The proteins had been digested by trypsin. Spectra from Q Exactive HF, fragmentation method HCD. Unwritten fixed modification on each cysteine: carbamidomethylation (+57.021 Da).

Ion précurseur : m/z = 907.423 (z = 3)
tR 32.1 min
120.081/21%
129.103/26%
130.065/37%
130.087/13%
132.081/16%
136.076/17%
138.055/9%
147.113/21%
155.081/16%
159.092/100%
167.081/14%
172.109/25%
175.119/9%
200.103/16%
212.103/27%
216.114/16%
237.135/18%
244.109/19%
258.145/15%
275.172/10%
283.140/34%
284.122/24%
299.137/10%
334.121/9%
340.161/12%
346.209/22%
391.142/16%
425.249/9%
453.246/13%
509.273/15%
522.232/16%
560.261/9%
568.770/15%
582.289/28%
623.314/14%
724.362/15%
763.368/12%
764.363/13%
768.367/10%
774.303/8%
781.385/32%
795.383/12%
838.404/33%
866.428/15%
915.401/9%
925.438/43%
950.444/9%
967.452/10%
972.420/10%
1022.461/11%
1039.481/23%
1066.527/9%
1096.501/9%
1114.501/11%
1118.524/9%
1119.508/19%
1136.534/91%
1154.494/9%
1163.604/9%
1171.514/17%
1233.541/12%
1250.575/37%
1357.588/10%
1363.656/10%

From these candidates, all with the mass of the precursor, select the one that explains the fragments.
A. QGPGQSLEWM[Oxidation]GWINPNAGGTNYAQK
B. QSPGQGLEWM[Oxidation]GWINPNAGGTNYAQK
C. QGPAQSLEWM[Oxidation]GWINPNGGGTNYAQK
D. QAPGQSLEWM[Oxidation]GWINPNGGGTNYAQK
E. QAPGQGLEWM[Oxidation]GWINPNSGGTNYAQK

E, that is, QAPGQGLEWM[Oxidation]GWINPNSGGTNYAQK.

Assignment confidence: 99%
Peaks accounted for: [(147.113, "y_1"), (275.172, "y_2"), (346.209, "y_3"), (509.273, "y_4"), (623.314, "y_5"), (724.362, "y_6"), (838.404, "y_8"), (925.438, "y_9"), (1039.481, "y_10"), (1136.534, "y_11"), (568.770, "y_11++"), (1250.575, "y_12"), (1363.656, "y_13"), (200.103, "b_2"), (781.385, "b_8"), (1114.501, "b_10"), (1171.514, "b_11"), (1357.588, "b_12"), (129.103, "y_1-H2O"), (130.087, "y_1-NH3"), (258.145, "y_2-NH3"), (1022.461, "y_10-NH3"), (1118.524, "y_11-H2O"), (1119.508, "y_11-NH3"), (560.261, "y_11-NH3++"), (1233.541, "y_12-NH3"), (522.232, "b_6-NH3"), (763.368, "b_8-H2O"), (764.363, "b_8-NH3"), (950.444, "b_9-NH3"), (1154.494, "b_11-NH3"), (172.109, "a_2"), (155.081, "int. PG"), (212.103, "int. NP"), (216.114, "int. GW-CO"), (244.109, "int. GW"), (283.140, "int. PGQ"), (299.137, "int. PNS"), (334.121, "int. WM[Oxidation]"), (340.161, "int. PGQG"), (391.142, "int. WM[Oxidation]G"), (453.246, "int. PGQGL"), (582.289, "int. PGQGLE"), (136.076, "imm(Y)"), (159.092, "imm(W)")]